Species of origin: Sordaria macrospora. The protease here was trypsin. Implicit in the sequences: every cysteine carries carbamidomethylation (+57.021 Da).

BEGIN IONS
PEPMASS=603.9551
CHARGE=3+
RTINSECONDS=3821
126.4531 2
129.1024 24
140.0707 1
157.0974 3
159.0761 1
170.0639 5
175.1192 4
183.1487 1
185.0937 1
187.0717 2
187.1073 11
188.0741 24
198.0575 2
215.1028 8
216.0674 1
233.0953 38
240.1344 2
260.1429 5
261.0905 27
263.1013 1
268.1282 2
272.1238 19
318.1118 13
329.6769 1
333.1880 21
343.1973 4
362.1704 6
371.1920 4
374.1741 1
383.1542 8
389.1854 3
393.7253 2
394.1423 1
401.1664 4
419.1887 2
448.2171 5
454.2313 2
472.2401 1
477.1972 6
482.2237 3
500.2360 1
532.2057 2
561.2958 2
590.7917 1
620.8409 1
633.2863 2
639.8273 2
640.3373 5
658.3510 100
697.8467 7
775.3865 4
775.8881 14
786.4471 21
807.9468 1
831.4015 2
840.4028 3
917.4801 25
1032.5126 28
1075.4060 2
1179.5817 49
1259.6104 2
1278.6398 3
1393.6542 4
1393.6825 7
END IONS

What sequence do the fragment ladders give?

Converting the precursor at m/z 603.9551 (3+) to neutral mass gives 1808.843 Da.

y ions in order from the C-terminus, measured from water plus a proton (19.018):
y1 175.1192: +156.1014 = R
y3 333.1880: +158.0688 = a mass that would fit A + S, or G + T
y4 448.2171: +115.0291 = D
y5 561.2958: +113.0787 = L/I
y6 658.3510: +97.0552 = P
y7 786.4471: +128.0961 = K
y8 917.4801: +131.0330 = M
y9 1032.5126: +115.0325 = D
y10 1179.5817: +147.0691 = F
y11 1278.6398: +99.0581 = V
y12 1393.6825: +115.0427 = D
MH+ - last y ion: 416.17 = a gap (residues unknown)

In the b series, reading runs from the N-terminus and begins at a proton (1.007):
b2 261.0905: +260.0832 = a mass that would fit E + M
b3 318.1118: +57.0213 = G
b5 532.2057: +214.0939 = a mass that would fit D + V

Between the cleavages of b 318.1118 and y 1393.6825, by the precursor mass: 99.06 = V

Reading, N- to C-terminus: <gap 260.0832>GVDVFDMKPLD<gap 158.0688>R (unresolved stretches are given as masses). Any L could be I.

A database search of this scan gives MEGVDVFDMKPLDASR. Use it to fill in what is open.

260.0832 = ME (calculated 260.083)
158.0688 = AS (calculated 158.069)
The whole peptide comes to 1808.844 Da, against 1808.843 measured.

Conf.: firm
Assigned peaks: y6 = 658.3510 | y10 = 1179.5817 | a2 = 233.0953 | y9 = 1032.5126 | b2 = 261.0905 | y8 = 917.4801 | int. GV-CO = 129.1024 | y3 = 333.1880 | y7 = 786.4471 | int. GVD = 272.1238 | b3 = 318.1118 | int. VD-CO = 187.1073 | int. VD = 215.1028 | y12 = 1393.6825 | int. DVF = 362.1704 | int. DVFD = 477.1972 | y4 = 448.2171 | int. MK = 260.1429 | y6-H2O = 640.3373 | int. GVDV = 371.1920 | int. EGVD = 401.1664 | y1 = 175.1192 | y14++ = 775.3865 | y11 = 1278.6398 | int. GV = 157.0974 | int. EG = 187.0717 | y11++ = 639.8273 | y5 = 561.2958 | b5 = 532.2057 | y15-NH3++ = 831.4015 | y7++ = 393.7253 | int. FDM = 394.1423 | int. AS = 159.0761 | y6++ = 329.6769 | int. FD = 263.1013